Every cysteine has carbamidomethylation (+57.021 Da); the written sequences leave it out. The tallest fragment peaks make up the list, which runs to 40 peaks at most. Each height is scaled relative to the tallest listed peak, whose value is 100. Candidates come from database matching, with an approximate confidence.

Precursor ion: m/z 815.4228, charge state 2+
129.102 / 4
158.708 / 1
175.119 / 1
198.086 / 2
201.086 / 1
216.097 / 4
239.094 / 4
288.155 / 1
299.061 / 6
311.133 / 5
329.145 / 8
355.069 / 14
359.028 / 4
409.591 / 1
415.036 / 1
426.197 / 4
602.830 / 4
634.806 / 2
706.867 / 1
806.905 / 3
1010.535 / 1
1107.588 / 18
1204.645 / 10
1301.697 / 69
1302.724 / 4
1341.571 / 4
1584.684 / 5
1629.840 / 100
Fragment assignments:
175.119  y1
198.086  internal SQ-H2O
201.086  b2
216.097  internal SQ
311.133  b3-H2O
329.145  b3
426.197  b4
602.830  y10 2+
706.867  y12-NH3 2+
806.905  parent-NH3 2+
1010.535  y8
1107.588  y9
1204.645  y10
1301.697  y11
1629.840  parent
Call: (+42.01)-ASQPPPPPKPWETR (90%)
Mods: acetylation on the N-terminus | Explained intensity: 81% | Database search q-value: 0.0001 | Protein match: Peroxisomal membrane protein PEX13 (PEX13, Q92968) | Position in protein: 2-15 | Organism: Homo sapiens | Observed mass: 1628.831 Da | Order not fixed by the main ion series: A1-S2, P7-T13

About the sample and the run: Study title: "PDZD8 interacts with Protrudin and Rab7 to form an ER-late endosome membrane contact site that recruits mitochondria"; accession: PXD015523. Species sampled: Homo sapiens. The digestion used trypsin. The mass spectrometer was Q Exactive Plus. Fragment peaks have been charge-reduced to 1+ wherever their charge could be determined.